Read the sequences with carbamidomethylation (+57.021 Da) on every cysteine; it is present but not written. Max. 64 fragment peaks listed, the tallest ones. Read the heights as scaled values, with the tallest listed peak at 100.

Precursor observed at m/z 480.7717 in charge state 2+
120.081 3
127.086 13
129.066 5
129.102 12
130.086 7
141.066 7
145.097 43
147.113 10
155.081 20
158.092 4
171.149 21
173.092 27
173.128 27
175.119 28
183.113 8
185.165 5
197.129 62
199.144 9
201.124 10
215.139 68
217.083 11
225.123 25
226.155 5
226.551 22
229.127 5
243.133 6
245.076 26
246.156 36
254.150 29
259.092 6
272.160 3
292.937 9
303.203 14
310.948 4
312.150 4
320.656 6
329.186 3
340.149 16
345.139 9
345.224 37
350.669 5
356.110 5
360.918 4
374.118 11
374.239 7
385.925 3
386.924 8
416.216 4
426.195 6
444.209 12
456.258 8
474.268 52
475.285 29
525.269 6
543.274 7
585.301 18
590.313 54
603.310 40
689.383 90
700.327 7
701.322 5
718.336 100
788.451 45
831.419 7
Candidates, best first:
1. ATVVDTAGVK, probability 99%
Calculated monoisotopic mass: 959.5288 Da
Explained intensity: 34%
Backbone bonds with an ion: 7 of 9
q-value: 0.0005
Cleavage: one end was not made by the enzyme
Assignments: 129.102 y1-H2O, 130.086 y1-NH3, 145.097 a2, 147.113 y1, 155.081 b2-H2O, 173.092 b2, 254.150 b3-H2O, 272.160 b3, 303.203 y3, 345.139 internal-DTAG, 374.239 y4, 475.285 y5, 590.313 y6, 689.383 y7, 788.451 y8

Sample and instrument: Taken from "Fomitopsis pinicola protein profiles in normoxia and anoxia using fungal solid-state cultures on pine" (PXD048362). Species sampled: Fomitopsis pinicola. The digestion used trypsin. MS instrument: Orbitrap Exploris 480.